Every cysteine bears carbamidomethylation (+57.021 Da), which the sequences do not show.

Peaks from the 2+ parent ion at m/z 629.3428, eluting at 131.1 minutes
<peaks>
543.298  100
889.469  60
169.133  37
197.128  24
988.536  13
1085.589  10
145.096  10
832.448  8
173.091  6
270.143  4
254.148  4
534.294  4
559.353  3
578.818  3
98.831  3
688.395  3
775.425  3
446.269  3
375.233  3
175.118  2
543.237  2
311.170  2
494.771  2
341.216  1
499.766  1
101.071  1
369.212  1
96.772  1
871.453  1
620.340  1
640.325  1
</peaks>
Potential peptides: {"TAPVGGSELASLR": "99%"}
Chemical formula: C53H92N16O19
Theoretical neutral mass: 1256.6725 Da
Intensity explained: 97%
Bonds covered: 11 of 12
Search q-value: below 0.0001
Interpreted peaks: 175.12 = y1, 375.23 = y3, 446.27 = y4, 559.35 = y5, 688.40 = y6, 775.43 = y7, 832.45 = y8, 889.47 = y9, 988.54 = y10, 494.77 = y10(2+), 1085.59 = y11, 543.30 = y11(2+), 578.82 = y12(2+), 173.09 = b2, 270.14 = b3, 369.21 = b4, 871.45 = y9-18, 534.29 = y11-18(2+), 145.10 = a2, 341.22 = a4, 620.34 = parent-18(2+), 169.13 = internal PV-28, 197.13 = internal PV, 254.15 = internal PVG, 311.17 = internal PVGG

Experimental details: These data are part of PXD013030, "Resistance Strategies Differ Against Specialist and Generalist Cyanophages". The sample: organism: Synechococcus; treatment: cyanophage infection. Proteolysis was carried out with trypsin. Note that the data were acquired on Q Exactive with HCD fragmentation.